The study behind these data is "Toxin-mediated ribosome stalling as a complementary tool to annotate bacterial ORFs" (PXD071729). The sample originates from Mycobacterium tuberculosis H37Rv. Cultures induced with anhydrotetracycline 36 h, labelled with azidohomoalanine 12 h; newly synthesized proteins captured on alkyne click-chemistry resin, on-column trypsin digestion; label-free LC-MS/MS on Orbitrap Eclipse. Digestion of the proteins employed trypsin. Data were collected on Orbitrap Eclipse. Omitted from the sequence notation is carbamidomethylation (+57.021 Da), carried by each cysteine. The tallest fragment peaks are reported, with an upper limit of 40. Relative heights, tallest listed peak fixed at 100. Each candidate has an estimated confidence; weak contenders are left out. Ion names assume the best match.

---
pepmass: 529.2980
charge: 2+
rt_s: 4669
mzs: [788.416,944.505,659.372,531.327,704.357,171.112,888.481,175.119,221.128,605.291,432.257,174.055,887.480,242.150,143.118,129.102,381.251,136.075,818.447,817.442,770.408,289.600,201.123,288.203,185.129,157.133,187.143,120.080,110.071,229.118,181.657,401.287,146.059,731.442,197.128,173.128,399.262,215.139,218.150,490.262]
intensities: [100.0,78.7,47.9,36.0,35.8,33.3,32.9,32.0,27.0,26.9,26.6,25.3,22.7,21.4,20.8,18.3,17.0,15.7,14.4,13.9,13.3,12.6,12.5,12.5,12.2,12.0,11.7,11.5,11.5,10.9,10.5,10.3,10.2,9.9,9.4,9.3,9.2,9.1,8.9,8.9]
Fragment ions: y1 (175.119); y2 (288.203); y3 (401.287); y5 (659.372); y6 (788.416); y7 (887.480); y8 (944.505); b2 (171.112); a2 (143.118); VE-CO internal (201.123); VE internal (229.118)
Interpretation: LGVEEELLR (firm)
Modified residues: none; Elemental formula: C46H80N12O16; Calculated mass: 1056.5815 Da; Error: -0.1 ppm; Explained intensity: 44%; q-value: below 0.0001; Organism: Mycobacterium tuberculosis; Observed mass: 1056.581 Da